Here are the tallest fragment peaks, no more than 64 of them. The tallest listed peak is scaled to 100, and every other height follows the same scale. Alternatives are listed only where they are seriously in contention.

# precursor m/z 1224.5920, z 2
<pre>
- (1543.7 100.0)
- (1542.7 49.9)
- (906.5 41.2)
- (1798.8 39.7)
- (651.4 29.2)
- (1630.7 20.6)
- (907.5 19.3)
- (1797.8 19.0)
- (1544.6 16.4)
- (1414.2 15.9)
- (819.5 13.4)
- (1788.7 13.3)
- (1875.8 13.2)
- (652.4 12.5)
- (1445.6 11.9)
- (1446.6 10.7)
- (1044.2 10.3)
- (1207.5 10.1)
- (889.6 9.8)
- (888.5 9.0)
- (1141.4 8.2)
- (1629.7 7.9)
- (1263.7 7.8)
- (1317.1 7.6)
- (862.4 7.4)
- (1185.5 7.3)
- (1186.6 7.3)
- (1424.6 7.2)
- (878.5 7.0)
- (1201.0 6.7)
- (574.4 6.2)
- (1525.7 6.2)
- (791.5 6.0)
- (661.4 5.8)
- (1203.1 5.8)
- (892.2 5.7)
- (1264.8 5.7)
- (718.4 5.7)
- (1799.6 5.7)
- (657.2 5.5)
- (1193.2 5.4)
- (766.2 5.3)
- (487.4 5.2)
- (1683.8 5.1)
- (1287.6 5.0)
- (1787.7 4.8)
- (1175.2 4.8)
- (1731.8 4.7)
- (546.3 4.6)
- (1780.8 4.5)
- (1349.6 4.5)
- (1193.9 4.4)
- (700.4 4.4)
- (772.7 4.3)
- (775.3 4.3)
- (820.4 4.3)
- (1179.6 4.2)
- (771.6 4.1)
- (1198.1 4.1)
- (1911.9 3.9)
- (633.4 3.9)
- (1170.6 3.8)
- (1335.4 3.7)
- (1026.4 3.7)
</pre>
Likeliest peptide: [TMT6plex]-SIGSSGTSPPYC[Carbamidomethyl]C[Carbamidomethyl]VDLYSLR
Estimated confidence: 99%
Mods: a TMT 6/10/11-plex tag on the N-terminus, carbamidomethylation on C12 and carbamidomethylation on C13
Calculated monoisotopic mass: 2447.1664 Da
Mass error: +1.2 ppm
Intensity explained: 44%
Bonds covered: 9 of 19
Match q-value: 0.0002
Protein's organism: Homo sapiens
Peaks accounted for:
* 651.4 = y5
* 1185.5 = y9
* 1445.6 = y11
* 1542.7 = y12
* 1629.7 = y13
* 1787.7 = y15
* 487.4 = b3
* 574.4 = b4
* 661.4 = b5
* 718.4 = b6
* 819.5 = b7
* 906.5 = b8
* 1263.7 = b11
* 1797.8 = b15
* 1525.7 = y12-17
* 700.4 = b6-18
* 888.5 = b8-18
* 1780.8 = b15-17
* 546.3 = a4
* 791.5 = a7
* 878.5 = a8
* 652.4 = y5+i
* 820.4 = b7+i
* 907.5 = b8+i
* 1264.8 = b11+i
* 1446.6 = y11+i

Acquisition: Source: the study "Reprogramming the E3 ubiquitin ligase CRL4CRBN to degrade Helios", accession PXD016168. The sample was prepared from Homo sapiens. Recorded for this sample: run type: fraction series; strain: Jurkat; material: cells; health: T-cell acute lymphoblastic leukemia cell line; time: 4 hours; tmt channels: vehicle (DMSO) x3, ALV1 1 µM, ALV2 1 µM; fraction: 7. Digestion: trypsin. The instrument was Orbitrap Fusion Lumos, and the fragmentation method was CID. Fragment m/z values are accurate only to about 0.5.